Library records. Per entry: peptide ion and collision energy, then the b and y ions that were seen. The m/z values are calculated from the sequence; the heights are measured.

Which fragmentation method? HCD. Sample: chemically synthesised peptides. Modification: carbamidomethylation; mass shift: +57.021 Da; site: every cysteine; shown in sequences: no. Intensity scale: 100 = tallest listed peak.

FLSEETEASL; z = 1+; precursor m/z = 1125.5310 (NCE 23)
ion at 907.4044, 100 "b8"
ion at 994.4364, 56 "b9"
ion at 836.3672, 53 "b7"
ion at 707.3246, 23 "b6"
ion at 606.2770, 21 "b5"
ion at 865.3785, 14 "y8"
ion at 778.3465, 12 "y7"
ion at 520.2613, 10 "y5"
ion at 649.3039, 10 "y6"
ion at 477.2344, 5 "b4"
ion at 348.1918, 2 "b3"
ion at 419.2137, 2 "y4"

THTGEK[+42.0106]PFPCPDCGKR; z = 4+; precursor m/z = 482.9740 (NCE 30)
ion at 495.2182, 100 "y8 2+"
ion at 732.3458, 75 "y6"
ion at 696.3311, 38 "b6"
ion at 239.1139, 23 "b2"
ion at 989.4291, 21 "y8"
ion at 446.6918, 14 "y7 2+"
ion at 348.6692, 13 "b6 2+"
ion at 520.2661, 13 "y4"
ion at 617.2788, 13 "y10 2+"
ion at 526.2256, 12 "b5"
ion at 568.7524, 10 "y9 2+"
ion at 175.1190, 8 "y1"
ion at 340.1616, 8 "b3"
ion at 892.3764, 8 "y7"
ion at 366.6765, 7 "y6 2+"
ion at 330.4812, 6 "y8 3+"
ion at 397.1830, 6 "b4"
ion at 635.2930, 4 "y5"
ion at 260.6367, 2 "y4 2+"
ion at 940.4523, 2 "b8"
ion at 411.8549, 1 "y10 3+"
ion at 470.7298, 1 "b8 2+"

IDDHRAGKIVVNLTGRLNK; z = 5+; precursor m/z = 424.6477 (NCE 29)
ion at 688.4100, 100 "y6"
ion at 587.3624, 68 "y5"
ion at 458.2722, 62 "y8 2+"
ion at 507.8064, 62 "y9 2+"
ion at 447.2330, 59 "b8 2+"
ion at 344.7086, 44 "y6 2+"
ion at 557.3406, 44 "y10 2+"
ion at 147.1128, 38 "y1"
ion at 401.2507, 38 "y7 2+"
ion at 553.3093, 29 "b10 2+"
ion at 229.1183, 21 "b2"
ion at 344.1452, 18 "b3"
ion at 503.7751, 18 "b9 2+"
ion at 801.4941, 18 "y7"
ion at 915.5370, 18 "y8"
ion at 613.8826, 15 "y11 2+"
ion at 659.8649, 12 "b12 2+"
ion at 261.1557, 9 "y2"
ion at 440.2457, 9 "b12 3+"
ion at 592.6954, 9 "y16 3+"
ion at 602.8435, 9 "b11 2+"
ion at 294.1848, 6 "y5 2+"
ion at 402.2314, 6 "b11 3+"
ion at 547.0090, 6 "y15 3+"
ion at 582.6638, 6 "b16 3+"
ion at 893.4588, 6 "b8"
ion at 374.2398, 3 "y3"
ion at 530.3409, 3 "y4"
ion at 1014.6055, 3 "y9"

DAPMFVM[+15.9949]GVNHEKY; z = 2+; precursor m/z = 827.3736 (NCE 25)
ion at 734.3416, 100 "y12 2+"
ion at 769.8602, 12 "y13 2+"
ion at 1092.5143, 11 "y9"
ion at 993.4459, 10 "y8"
ion at 284.1241, 9 "b3"
ion at 562.2330, 8 "b5"
ion at 846.4105, 8 "y7"
ion at 1239.5826, 8 "y10"
ion at 310.1761, 6 "y2"
ion at 415.1646, 6 "b4"
ion at 690.3206, 6 "y5"
ion at 620.2950, 5 "y10 2+"
ion at 661.3014, 5 "b6"
ion at 736.8367, 5 "b13 2+"
ion at 576.2776, 4 "y4"
ion at 439.2187, 3 "y3"
ion at 187.0713, 2 "b2"
ion at 808.3368, 2 "b7"
ion at 964.4267, 2 "b9"
ion at 1344.5712, 2 "b12"
ion at 1370.6232, 2 "y11"
ion at 1467.6759, 2 "y12"
ion at 685.8152, 1 "y11 2+"
ion at 789.3890, 1 "y6"
ion at 1215.5286, 1 "b11"

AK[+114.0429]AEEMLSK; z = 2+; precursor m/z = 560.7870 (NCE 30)
ion at 807.3917, 100 "y7"
ion at 525.2684, 23 "y8 2+"
ion at 234.1448, 21 "y2"
ion at 736.3546, 19 "y6"
ion at 314.1823, 15 "b2"
ion at 347.2289, 9 "y3"
ion at 147.1128, 8 "y1"
ion at 478.2694, 8 "y4"
ion at 607.3120, 8 "y5"
ion at 385.2194, 6 "b3"
ion at 774.3451, 6 "b6"
ion at 887.4291, 4 "b7"
ion at 514.2620, 2 "b4"
ion at 643.3046, 2 "b5"
ion at 974.4612, 2 "b8"
ion at 1049.5295, 1 "y8"

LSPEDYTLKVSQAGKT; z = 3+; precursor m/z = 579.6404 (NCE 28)
ion at 768.8989, 100 "y14 2+"
ion at 201.1234, 25 "b2"
ion at 812.4149, 17 "y15 2+"
ion at 655.8512, 14 "y12 2+"
ion at 720.3724, 13 "y13 2+"
ion at 591.3097, 8 "y6"
ion at 690.3781, 6 "y7"
ion at 598.3377, 5 "y11 2+"
ion at 120.0655, 3 "y1"
ion at 305.1819, 3 "y3"
ion at 376.2191, 3 "y4"
ion at 504.2776, 3 "y5"
ion at 818.4730, 3 "y8"
ion at 248.1605, 2 "y2"
ion at 516.8060, 2 "y10 2+"
ion at 931.5571, 2 "y9"
ion at 1032.6047, 2 "y10"

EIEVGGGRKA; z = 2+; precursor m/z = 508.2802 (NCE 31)
ion at 545.3154, 100 "y6"
ion at 773.4265, 56 "y8"
ion at 644.3839, 49 "y7"
ion at 243.1339, 19 "b2"
ion at 372.1765, 19 "b3"
ion at 488.2939, 13 "y5"
ion at 387.2169, 12 "y8 2+"
ion at 322.6956, 8 "y7 2+"
ion at 273.1613, 6 "y6 2+"
ion at 443.7589, 5 "y9 2+"
ion at 431.2725, 4 "y4"

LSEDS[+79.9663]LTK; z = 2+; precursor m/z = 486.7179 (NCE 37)
ion at 248.1605, 100 "y2"
ion at 147.1128, 65 "y1"
ion at 361.2445, 26 "y3"
ion at 201.1234, 18 "b2"

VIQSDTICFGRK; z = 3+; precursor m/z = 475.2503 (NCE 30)
ion at 667.3344, 100 "y5"
ion at 662.8375, 80 "y11 2+"
ion at 606.2955, 62 "y10 2+"
ion at 542.2662, 46 "y9 2+"
ion at 213.1598, 35 "b2"
ion at 507.3038, 34 "y4"
ion at 147.1128, 29 "y1"
ion at 1083.5251, 29 "y9"
ion at 441.2367, 23 "y7 2+"
ion at 780.4185, 23 "y6"
ion at 881.4662, 23 "y7"
ion at 996.4931, 20 "y8"
ion at 360.2354, 18 "y3"
ion at 498.7502, 12 "y8 2+"
ion at 334.1709, 11 "y5 2+"
ion at 390.7129, 9 "y6 2+"
ion at 543.2773, 3 "b5"